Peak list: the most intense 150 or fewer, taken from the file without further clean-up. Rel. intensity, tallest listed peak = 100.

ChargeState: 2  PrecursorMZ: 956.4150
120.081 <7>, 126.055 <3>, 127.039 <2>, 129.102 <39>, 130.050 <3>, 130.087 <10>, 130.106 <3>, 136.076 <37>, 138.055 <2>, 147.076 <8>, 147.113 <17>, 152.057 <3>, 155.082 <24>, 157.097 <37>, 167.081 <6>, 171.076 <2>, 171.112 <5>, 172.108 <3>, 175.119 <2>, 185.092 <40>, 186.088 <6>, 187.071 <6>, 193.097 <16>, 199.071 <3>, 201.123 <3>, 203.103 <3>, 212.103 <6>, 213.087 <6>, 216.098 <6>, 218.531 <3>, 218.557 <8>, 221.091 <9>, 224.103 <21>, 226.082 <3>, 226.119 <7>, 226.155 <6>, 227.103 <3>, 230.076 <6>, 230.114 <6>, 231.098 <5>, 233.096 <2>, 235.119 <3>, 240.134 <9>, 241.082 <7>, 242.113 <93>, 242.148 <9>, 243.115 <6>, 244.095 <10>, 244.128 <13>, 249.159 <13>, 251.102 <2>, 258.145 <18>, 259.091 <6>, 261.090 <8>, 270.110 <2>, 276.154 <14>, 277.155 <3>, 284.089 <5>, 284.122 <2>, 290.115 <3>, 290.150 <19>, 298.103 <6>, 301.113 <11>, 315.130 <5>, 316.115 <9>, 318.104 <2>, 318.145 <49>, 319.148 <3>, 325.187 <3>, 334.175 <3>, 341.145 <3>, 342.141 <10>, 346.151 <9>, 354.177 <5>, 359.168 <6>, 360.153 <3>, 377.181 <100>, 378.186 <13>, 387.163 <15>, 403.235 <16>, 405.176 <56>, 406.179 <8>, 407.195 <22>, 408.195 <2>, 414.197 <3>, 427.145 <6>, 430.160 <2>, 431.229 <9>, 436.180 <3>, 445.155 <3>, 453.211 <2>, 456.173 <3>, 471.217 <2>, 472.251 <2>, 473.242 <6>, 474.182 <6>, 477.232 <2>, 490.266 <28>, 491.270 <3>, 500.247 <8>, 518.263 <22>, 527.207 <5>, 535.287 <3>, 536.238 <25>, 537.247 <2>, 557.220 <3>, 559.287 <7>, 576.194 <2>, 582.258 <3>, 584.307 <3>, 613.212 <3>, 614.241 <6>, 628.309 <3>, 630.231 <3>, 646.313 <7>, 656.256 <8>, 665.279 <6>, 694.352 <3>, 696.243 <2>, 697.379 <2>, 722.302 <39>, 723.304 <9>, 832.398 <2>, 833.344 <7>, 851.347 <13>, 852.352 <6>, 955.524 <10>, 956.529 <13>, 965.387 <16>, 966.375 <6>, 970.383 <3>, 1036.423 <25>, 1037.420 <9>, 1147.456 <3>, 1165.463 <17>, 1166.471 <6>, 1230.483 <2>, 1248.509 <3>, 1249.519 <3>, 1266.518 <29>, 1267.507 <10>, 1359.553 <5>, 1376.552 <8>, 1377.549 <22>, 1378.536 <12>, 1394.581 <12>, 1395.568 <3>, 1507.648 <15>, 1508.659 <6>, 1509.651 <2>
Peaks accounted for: 129.102 = y1-H2O | 130.087 = y1-NH3 | 130.106 = y1-H2O M+1 | 136.076 = imm Y | 147.113 = y1 | 155.082 = internal PG | 157.097 = a2 | 167.081 = b2-H2O | 185.092 = b2 | 186.088 = internal AN | 187.071 = internal EG | 193.097 = internal GY-CO | 203.103 = internal TE-CO | 212.103 = internal QT-H2O | 213.087 = internal TE-H2O | 216.098 = internal NE-CO | 221.091 = internal GY | 224.103 = b3-H2O | 226.082 = internal NE-H2O | 230.114 = internal QT | 231.098 = internal TE | 233.096 = internal EM-CO | 241.082 = internal EE-H2O | 242.113 = b3 | 242.148 = internal IQ | 243.115 = b3 M+1 | 244.095 = internal NE | 249.159 = internal YI-CO | 258.145 = y2-H2O | 259.091 = internal EE | 261.090 = internal EM | 276.154 = y2 | 277.155 = internal YI | 298.103 = internal EGE-H2O | 301.113 = internal NEG | 315.130 = internal EAN | 316.115 = internal EGE | 318.145 = internal PGY | 319.148 = internal PGY M+1 | 334.175 = internal GYI | 377.181 = a4 | 378.186 = a4 M+1 | 387.163 = b4-H2O | 405.176 = b4 | 406.179 = b4 M+1 | 407.195 = y3 | 408.195 = y3 M+1 | 431.229 = internal PGYI | 445.155 = internal EGEE | 490.266 = a5 | 491.270 = a5 M+1 | 500.247 = b5-H2O | 518.263 = b5 | 536.238 = y4 | 537.247 = y4 M+1 | 559.287 = internal PGYIQ | 628.309 = b6-H2O | 646.313 = b6 | 665.279 = y5 | 722.302 = y6 | 723.304 = y6 M+1 | 833.344 = y7-H2O | 851.347 = y7 | 852.352 = y7 M+1 | 965.387 = y8 | 1036.423 = y9 | 1037.420 = y9 M+1 | 1147.456 = y10-H2O | 1165.463 = y10 | 1166.471 = y10 M+1 | 1248.509 = y11-H2O | 1249.519 = y11-H2O M+1 | 1266.518 = y11 | 1376.552 = y12-H2O | 1377.549 = y12-NH3 | 1394.581 = y12 | 1507.648 = y13 | 1508.659 = y13 M+1 | 1509.651 = y13 M+2
Plausible peptides:
1) SPGYIQTEANEGEEMEK (high)
Modified residues: none
Matched intensity: 77%
Observed mass: 1910.815 Da

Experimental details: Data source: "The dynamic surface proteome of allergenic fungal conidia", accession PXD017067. Sample conditions: organism: Alternaria alternata; material: resting conidia. Enzyme used for proteolysis: trypsin. Acquired on Q Exactive.